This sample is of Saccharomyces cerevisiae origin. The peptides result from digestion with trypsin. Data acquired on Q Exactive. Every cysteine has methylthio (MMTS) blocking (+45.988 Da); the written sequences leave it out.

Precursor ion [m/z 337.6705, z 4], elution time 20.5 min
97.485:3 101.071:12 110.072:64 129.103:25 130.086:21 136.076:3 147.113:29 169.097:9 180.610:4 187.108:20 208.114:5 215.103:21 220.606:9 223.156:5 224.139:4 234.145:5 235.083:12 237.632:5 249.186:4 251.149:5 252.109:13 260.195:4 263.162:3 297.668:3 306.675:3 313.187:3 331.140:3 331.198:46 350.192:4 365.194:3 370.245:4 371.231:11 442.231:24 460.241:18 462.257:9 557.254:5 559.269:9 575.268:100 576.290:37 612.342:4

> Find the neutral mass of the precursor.
Taking the proton mass 1.00728 off the m/z and then multiplying by 4 gives 1346.653 Da.

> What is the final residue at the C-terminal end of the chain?
Residue: lysine (K).

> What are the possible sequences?
NHLHM(+15.99)SSHQLK [99%]

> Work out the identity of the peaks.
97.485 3 unknown
101.071 12 Imm-Q
110.072 64 Imm-H
129.103 25 y1-H2O+
130.086 21 y1-NH3+
136.076 3 unknown
147.113 29 y1+
169.097 9 unknown
180.610 4 unknown
187.108 20 unknown
208.114 5 unknown
215.103 21 unknown
220.606 9 unknown
223.156 5 unknown
224.139 4 unknown
234.145 5 unknown
235.083 12 b2-NH3+
237.632 5 unknown
249.186 4 unknown
251.149 5 unknown
252.109 13 b2+
260.195 4 y2+
263.162 3 y4++
297.668 3 y5-H2O++
306.675 3 y5++
313.187 3 unknown
331.140 3 unknown
331.198 46 unknown
350.192 4 y6++
365.194 3 b3+
370.245 4 y3-H2O+
371.231 11 y3-NH3+
442.231 24 unknown
460.241 18 unknown
462.257 9 unknown
557.254 5 unknown
559.269 9 unknown
575.268 100 unknown
576.290 37 unknown
612.342 4 y5+

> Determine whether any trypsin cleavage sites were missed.
No.

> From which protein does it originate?
Protein ECM21 (ECM21, P38167), residues 536 to 546.